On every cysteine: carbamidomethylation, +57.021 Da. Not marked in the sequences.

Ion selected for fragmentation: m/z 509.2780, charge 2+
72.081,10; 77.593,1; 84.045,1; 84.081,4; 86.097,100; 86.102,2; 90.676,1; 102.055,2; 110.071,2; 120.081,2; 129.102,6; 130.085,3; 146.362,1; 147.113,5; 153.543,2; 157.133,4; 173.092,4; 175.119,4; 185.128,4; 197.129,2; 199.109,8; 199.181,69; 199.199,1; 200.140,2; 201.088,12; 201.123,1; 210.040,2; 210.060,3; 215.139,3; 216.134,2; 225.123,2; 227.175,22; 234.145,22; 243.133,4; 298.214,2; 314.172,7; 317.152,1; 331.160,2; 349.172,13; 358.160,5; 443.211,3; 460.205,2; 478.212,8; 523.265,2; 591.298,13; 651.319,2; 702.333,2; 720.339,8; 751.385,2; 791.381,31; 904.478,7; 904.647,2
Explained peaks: y1 at 147.113; y2 at 234.145; y3 at 349.172; y4 at 478.212; y5 at 591.298; y6 at 720.339; y7 at 791.381; b2 at 227.175; b3 at 298.214; y1-18 at 129.102; y1-17 at 130.085; y2-18 at 216.134; y3-18 at 331.160; y4-18 at 460.205; y6-18 at 702.333; a2 at 199.181; LA-28 internal at 157.133; AE-28 internal at 173.092; LA internal at 185.128; AE internal at 201.088; EL-28 internal at 215.139; EL-18 internal at 225.123; EL internal at 243.133; LAE internal at 314.172; LED internal at 358.160; AELE internal at 443.211; immonium E-18 at 84.045; immonium K-17 at 84.081; immonium L/I at 86.097; immonium E at 102.055
Assignment: LLAELEDSK (confidence 99%)
PTMs: none
Formula: C44H76N10O17
Theoretical neutral mass: 1016.5390 Da
Precursor mass error: +2.4 ppm
Intensity explained: 86%
Measured neutral mass: 1016.541 Da
Order taken from the database: none

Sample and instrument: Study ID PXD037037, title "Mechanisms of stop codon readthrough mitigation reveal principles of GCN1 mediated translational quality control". Organisms in this study: Caenorhabditis elegans and Homo sapiens. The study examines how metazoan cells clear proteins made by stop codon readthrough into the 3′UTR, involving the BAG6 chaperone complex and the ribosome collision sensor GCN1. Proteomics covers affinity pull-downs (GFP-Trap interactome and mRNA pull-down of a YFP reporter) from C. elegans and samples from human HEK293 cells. Proteins were proteolysed with trypsin. Fragmentation was carried out by HCD, with Q Exactive HF as the instrument.